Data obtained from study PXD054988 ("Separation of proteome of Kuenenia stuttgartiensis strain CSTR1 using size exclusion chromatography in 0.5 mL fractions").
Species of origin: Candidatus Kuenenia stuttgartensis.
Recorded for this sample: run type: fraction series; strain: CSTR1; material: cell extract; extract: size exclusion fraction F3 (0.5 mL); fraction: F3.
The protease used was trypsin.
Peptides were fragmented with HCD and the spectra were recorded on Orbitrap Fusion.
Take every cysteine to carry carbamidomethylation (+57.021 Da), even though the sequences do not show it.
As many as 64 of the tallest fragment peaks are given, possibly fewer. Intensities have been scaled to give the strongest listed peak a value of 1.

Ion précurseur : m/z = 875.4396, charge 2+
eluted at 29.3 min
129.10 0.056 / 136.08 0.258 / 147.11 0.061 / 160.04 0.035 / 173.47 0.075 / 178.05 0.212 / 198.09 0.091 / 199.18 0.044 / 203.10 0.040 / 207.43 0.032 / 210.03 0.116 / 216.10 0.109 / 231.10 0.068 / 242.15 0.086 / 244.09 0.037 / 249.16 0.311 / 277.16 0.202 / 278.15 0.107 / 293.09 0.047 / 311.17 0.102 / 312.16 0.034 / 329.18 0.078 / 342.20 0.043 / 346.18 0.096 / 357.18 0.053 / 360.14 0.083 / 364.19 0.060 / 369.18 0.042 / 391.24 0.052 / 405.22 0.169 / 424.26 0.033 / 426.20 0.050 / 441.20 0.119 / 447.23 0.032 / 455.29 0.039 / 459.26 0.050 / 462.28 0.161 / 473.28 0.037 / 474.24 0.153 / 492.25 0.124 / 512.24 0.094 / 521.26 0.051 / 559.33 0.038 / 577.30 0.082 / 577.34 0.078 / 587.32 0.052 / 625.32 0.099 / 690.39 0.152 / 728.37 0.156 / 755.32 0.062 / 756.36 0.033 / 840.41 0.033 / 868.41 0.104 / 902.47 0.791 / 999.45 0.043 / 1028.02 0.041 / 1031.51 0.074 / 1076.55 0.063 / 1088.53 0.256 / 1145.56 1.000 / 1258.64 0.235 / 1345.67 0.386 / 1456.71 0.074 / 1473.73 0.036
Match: YLQSLGGEPDLDAIMK [very high]
PTMs: none | Error: -0.5 ppm | Share of listed intensity explained: 76% | Backbone bonds with an ion: 13 of 15 | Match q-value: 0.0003 | Protein match: Hypothetical (Diheme) protein (KsCSTR_07890, Q1PZE6) | Location: 137-152 | Taxon: Kuenenia stuttgartiensis | Measured neutral mass: 1748.865 Da | Specificity: one end was not made by the enzyme
Assignments: 129.10 [y1-H2O], 136.08 [imm. Y], 147.11 [y1], 198.09 [int. QS-H2O], 216.10 [int. QS], 242.15 [int. LQ], 244.09 [int. GGE], 249.16 [a2], 277.16 [b2], 278.15 [y2], 311.17 [int. LQS-H2O], 329.18 [int. LQS], 357.18 [int. LGGE], 391.24 [y3], 405.22 [b3], 441.20 [int. PDLD], 462.28 [y4], 474.24 [b4-H2O], 492.25 [b4], 512.24 [int. PDLDA], 577.30 [y5], 587.32 [b5-H2O], 625.32 [int. PDLDAI], 690.39 [y6], 728.37 [y14-H2O 2+], 902.47 [y8], 1031.51 [y9], 1088.53 [y10], 1145.56 [y11], 1258.64 [y12], 1345.67 [y13], 1456.71 [y14-NH3], 1473.73 [y14]